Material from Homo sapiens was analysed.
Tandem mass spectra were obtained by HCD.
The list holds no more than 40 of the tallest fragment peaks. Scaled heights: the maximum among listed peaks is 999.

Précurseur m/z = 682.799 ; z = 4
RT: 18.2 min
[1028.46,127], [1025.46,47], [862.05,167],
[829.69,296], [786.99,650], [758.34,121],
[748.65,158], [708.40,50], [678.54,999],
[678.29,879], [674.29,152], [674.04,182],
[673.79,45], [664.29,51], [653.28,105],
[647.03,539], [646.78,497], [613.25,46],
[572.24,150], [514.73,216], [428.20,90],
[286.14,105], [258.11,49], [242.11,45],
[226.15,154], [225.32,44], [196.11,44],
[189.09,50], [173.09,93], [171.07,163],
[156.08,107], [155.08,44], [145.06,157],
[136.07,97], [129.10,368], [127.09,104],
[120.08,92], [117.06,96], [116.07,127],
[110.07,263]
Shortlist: {"GSPKDATDRC[+57.0215]C[+57.0215]VTHDC[+57.0215]C[+57.0215]YKRLE": "very likely, 90%"}
Chemical formula: C108H174N36O39S4
Calculated monoisotopic mass: 2727.1622 Da
Matched intensity: 75%
From protein: Phospholipase A2, membrane associated (PLA2G2A, P14555)
Species: Homo sapiens
Order not fixed by the main ion series: G1-S2, A6-V12, T13-H14, Y18-E22
Annotated peaks:
ion	m/z
y5	708.40
y7	1028.46
y7^2	514.73
y8^2	572.24
y17^3	748.65
y18^3	786.99
y19^3	829.69
y20^3	862.05
y20^4	646.78
b2	145.06
b3	242.11
b12^2	674.29
a2	117.06
precursor-18^4	678.29
precursor-17^4	678.54
int AT-18	155.08
int AT	173.09
int PK	226.15
immonium H	110.07
immonium Y	136.07
y20^4 iso1	647.03